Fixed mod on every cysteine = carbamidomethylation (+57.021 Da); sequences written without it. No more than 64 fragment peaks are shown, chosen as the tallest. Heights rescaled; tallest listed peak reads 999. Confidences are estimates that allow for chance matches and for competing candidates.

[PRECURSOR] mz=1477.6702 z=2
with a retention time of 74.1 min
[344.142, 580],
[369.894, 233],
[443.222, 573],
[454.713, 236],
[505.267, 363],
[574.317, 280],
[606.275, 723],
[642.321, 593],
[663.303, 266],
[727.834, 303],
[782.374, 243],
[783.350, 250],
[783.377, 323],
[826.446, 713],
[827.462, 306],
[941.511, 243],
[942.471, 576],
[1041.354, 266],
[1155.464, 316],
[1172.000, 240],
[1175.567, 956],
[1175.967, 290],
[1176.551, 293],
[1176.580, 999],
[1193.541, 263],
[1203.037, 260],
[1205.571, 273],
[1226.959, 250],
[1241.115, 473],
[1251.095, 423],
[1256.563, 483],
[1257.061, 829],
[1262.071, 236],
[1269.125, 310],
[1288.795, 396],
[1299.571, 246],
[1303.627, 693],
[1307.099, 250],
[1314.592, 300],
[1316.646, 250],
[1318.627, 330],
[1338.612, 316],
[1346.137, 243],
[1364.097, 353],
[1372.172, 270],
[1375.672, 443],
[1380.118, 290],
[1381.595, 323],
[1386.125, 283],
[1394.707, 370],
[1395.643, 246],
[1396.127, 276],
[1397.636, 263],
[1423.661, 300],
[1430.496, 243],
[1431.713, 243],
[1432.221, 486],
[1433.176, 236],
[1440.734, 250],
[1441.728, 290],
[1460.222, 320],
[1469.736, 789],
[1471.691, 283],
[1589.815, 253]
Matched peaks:
505.267: y4
642.321: y5 +H
826.446: y7 +AL
1175.567: y10 +YAD
1303.627: y11 +Q
1256.563: y21 2+
344.142: b3 +DVE
443.222: b4 +V
606.275: b5 +Y
663.303: b6 +G
1338.612: b23 2+
1469.736: y13-H2O
1386.125: b24-H2O 2+
1176.580: y10 iso1
1257.061: y21 2+ iso1
Best candidate: DVEVYGFDYDYTLAQYADALHPEIF
P(correct): 0.90
PTMs: none; Molecular formula: C139H188N28O44; Calculated mass: 2953.3334 Da; Precursor error: -2.6 ppm; Bond coverage: 10 of 24; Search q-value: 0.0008; Source protein: 5'-nucleotidase domain-containing protein 2 (NT5DC2, Q9H857); Measured neutral mass: 2953.326 Da; Termini: one end was not made by the enzyme

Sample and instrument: Species sampled: Homo sapiens. Sample details: strain: FreeStyle 293-F; material: cells; treatment: vehicle (DMSO); time: 10 min. The proteins were cleaved with trypsin.